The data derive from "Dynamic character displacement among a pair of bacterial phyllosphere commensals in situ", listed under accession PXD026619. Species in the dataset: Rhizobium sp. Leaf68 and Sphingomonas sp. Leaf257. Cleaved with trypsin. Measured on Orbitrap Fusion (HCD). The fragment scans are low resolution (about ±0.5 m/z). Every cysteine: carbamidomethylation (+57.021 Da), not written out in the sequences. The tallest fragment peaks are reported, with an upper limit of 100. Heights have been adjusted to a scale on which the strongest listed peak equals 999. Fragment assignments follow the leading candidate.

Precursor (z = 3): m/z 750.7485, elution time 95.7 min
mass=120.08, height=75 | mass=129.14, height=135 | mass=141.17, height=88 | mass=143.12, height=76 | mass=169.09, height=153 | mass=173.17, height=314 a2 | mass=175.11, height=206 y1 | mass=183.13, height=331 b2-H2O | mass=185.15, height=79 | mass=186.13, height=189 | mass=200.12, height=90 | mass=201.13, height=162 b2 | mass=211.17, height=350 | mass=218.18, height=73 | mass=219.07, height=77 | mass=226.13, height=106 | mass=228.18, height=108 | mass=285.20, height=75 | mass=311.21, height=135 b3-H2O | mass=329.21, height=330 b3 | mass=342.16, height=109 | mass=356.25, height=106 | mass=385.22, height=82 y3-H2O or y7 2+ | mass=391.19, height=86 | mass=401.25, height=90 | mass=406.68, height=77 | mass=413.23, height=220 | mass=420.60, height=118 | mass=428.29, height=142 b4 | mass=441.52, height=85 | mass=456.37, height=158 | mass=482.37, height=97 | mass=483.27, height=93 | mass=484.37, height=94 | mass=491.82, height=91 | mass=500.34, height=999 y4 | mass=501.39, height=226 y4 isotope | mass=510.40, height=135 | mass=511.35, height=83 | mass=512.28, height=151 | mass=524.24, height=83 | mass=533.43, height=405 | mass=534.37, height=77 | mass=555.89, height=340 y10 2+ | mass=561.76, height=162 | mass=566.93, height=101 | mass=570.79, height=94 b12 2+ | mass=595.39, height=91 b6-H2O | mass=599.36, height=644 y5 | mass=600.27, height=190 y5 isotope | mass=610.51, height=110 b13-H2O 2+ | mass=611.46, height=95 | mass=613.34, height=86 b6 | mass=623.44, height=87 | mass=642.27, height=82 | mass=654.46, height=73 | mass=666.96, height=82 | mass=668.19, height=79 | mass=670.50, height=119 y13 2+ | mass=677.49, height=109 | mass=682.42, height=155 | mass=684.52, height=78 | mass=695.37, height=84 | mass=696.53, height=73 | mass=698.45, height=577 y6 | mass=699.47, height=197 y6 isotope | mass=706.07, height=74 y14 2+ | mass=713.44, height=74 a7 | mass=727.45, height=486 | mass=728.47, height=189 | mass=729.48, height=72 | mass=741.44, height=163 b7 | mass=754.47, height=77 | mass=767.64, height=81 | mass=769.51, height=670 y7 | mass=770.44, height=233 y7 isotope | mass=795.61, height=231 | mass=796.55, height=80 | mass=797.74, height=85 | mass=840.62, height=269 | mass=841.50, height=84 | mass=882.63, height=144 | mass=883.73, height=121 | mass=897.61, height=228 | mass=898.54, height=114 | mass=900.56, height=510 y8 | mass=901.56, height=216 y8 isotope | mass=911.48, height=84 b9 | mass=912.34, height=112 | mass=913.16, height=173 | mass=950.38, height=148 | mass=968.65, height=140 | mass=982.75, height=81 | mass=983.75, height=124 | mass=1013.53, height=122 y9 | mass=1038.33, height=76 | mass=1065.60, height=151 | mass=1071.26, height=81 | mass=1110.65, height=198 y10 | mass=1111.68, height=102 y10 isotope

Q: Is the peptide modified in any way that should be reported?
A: No, none to report.

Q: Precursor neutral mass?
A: Applying (m/z − 1.00728) × 3 yields 2249.224 Da.

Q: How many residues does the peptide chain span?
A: A total of 22 residues.

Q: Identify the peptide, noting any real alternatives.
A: TVQVGQQVAAGTPLMAVVPLDR
Posterior probability: 99%
Not ruled out: none in contention

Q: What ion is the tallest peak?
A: The peak at m/z 500.34 is assigned to y4, which represents the last 4 residues (PLDR), charge 1+.

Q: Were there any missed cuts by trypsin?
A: No missed sites.

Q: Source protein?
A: Hemolysin D (NS258_10660, A0A147J7V3, Sphingomonas sanguinis), residues 235 to 256; it is shared, with other genes numbering 3.

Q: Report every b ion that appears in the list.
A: b2, b3, b4, b6, b7, b9 and b12.